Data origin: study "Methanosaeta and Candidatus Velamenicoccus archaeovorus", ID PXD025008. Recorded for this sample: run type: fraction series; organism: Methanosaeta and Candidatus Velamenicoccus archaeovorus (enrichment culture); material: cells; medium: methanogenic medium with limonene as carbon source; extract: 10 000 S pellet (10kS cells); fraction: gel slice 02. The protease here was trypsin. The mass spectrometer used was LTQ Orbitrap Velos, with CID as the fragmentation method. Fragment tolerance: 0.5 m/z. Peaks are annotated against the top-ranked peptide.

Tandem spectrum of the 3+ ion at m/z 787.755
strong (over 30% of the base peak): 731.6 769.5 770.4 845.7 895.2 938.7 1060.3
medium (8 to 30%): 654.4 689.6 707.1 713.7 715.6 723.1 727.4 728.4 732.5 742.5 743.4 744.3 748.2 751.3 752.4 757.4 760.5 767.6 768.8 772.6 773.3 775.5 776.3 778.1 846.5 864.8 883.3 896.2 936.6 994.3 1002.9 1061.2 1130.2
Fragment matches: {"936.6": "y8", "731.6": "y13++", "845.7": "y15++", "938.7": "y17++", "1060.3": "y19++", "895.2": "y16++ or b16++"}
Possible identities:
1. IENESVDIPDDVVHLIAEIIK, 0.90
Modified residues: none
Elemental formula: C105H173N25O36
Calculated mass: 2360.2475 Da
Share of listed intensity explained: 44%
Backbone bonds with an ion: 5 of 20
Measured neutral mass: 2360.243 Da